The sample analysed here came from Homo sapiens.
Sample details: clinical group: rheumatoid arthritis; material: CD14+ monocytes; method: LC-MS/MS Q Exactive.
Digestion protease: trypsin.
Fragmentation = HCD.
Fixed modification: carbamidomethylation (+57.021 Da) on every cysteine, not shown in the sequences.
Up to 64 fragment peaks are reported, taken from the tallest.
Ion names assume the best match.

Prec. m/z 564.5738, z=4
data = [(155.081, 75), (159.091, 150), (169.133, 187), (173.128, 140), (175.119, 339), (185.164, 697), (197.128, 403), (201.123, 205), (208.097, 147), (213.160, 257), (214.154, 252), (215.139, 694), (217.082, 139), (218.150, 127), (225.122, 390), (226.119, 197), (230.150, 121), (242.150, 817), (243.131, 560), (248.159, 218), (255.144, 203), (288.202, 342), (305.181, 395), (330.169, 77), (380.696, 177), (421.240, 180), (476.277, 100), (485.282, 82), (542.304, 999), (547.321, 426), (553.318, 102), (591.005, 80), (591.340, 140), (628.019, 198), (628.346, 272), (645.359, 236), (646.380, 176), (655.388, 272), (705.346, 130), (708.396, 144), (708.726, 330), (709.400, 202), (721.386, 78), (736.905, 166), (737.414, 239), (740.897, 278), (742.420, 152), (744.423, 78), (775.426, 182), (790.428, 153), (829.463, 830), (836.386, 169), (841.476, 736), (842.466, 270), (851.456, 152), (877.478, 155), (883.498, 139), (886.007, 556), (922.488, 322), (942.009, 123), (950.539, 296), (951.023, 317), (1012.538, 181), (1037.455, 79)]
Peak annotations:
218.150,y2
305.181,y3
547.321,y5
646.380,y6
775.426,y7
736.905,y13^2+
829.463,y15^2+
553.318,y15^3+
886.007,y16^2+
591.005,y16^3+
950.539,y17^2+
242.150,b2
201.123,y2-NH3
942.009,y17-NH3^2+
225.122,b2-NH3
214.154,a2
591.340,y16^3+ iso1
Match: LQIEIGKLRAELDEVNKSAK isolated at M+1 (fairly confident)
PTMs: none | Formula: C98H172N28O32 | Protein match: Lamin-B2 (LMNB2, Q03252) | Position in protein: 117-136 | Protein's organism: Homo sapiens | Measured neutral mass: 2254.266 Da (M+1 peak) | Residues the ladder does not order: L1-Q2, G6-K7, L8-D13, N16-K17, A19-K20